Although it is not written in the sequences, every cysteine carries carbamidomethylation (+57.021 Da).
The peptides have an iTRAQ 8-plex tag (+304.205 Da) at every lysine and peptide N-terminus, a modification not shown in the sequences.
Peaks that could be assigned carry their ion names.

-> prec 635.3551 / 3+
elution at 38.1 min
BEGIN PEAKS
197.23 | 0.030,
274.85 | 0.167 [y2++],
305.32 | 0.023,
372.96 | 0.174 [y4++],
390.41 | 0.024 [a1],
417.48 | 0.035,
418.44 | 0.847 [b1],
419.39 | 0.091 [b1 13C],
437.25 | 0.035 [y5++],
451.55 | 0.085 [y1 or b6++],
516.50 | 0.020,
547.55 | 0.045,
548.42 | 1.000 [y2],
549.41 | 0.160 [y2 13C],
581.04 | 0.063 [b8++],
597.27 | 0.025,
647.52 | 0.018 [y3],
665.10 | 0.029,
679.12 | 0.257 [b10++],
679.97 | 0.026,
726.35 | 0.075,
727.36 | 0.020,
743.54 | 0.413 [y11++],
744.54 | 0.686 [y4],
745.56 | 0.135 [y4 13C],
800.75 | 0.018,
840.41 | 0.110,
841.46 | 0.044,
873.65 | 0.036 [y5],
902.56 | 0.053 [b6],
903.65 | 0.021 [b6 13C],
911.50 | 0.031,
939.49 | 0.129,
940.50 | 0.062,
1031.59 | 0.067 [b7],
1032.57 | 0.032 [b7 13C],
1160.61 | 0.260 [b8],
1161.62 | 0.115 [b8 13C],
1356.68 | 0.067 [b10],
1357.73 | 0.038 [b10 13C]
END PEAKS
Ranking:
#1 IPSDNAEEPVPK: 99%
PTMs: only the fixed ones | Mass error: -4.1 ppm | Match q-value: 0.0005 | Order taken from the database: P2-A6, P11-K12

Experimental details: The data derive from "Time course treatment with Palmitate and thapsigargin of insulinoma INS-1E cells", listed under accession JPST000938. The sample was prepared from Rattus rattus. Conditions of this sample: material: INS-1E insulinoma cells; strain: INS-1E. Protein digestion was performed with trypsin. Precursors were fragmented using CID; instrument: LTQ Orbitrap Velos. Fragment m/z values are accurate only to about 0.5.